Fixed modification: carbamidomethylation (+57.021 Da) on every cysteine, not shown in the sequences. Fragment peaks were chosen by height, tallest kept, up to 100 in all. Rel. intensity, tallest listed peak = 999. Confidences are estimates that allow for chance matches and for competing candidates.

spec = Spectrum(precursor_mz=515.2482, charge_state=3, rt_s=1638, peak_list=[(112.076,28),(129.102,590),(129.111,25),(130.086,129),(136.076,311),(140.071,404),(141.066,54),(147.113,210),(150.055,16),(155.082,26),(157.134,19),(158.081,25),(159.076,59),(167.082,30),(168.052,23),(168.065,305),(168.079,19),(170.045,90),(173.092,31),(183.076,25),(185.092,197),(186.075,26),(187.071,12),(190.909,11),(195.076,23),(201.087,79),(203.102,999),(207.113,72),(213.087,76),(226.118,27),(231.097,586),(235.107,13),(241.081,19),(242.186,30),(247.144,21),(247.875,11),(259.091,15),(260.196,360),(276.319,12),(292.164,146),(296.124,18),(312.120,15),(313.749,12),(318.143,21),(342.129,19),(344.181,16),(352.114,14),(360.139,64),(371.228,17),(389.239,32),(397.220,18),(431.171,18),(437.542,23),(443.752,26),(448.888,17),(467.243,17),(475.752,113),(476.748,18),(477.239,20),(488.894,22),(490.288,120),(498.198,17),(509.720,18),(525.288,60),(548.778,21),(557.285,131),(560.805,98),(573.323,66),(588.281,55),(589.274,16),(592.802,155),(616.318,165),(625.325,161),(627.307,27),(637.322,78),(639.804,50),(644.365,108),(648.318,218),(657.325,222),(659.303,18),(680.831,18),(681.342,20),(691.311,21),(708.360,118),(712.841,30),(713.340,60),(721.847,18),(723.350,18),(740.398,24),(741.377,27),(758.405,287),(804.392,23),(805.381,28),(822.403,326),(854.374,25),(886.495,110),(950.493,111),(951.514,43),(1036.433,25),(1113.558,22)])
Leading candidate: TEEAYKNAM[+15.9949]TELK (confidence 0.99)
Elemental formula: C65H106N16O25S
Theoretical neutral mass: 1542.7236 Da
Explained intensity: 75%
Backbone bonds with an ion: 12 of 12
Species: Homo sapiens
Stretches of unproven order: none
Fragment assignments:
203.102	a2
129.102	y1-H2O
231.097	b2
260.196	y2
822.403	y7
136.076	imm Y
758.405	y7-CH4SO
657.325	y11++
648.318	y11-H2O++
147.113	y1
625.325	y11-CH4SO++
592.802	y10++
292.164	int YK
557.285	y9++
130.086	y1-NH3
490.288	y4
708.360	y6
475.752	y8++
950.493	y8
886.495	y8-CH4SO
644.365	y6-CH4SO
560.805	y10-CH4SO++
201.087	int EA
637.322	y5
213.087	b2-H2O
207.113	int AY-CO
573.323	y5-CH4SO
360.139	b3
713.340	y12-NH3++
525.288	y9-CH4SO++
389.239	y3
173.092	int EA-CO
242.186	y2-H2O
712.841	y12-H2O++
805.381	y7-NH3
443.752	y8-CH4SO++
183.076	int EA-H2O
1036.433	b9-H2O
804.392	y7-H2O
1113.558	y9
241.081	int EE-H2O
342.129	b3-H2O
431.171	b4
721.847	y12++
371.228	y3-H2O
467.243	y8-NH3++
344.181	int TEL
259.091	int EE
235.107	int AY

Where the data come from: The sample was prepared from Homo sapiens. enzyme=trypsin. Fragmentation by HCD.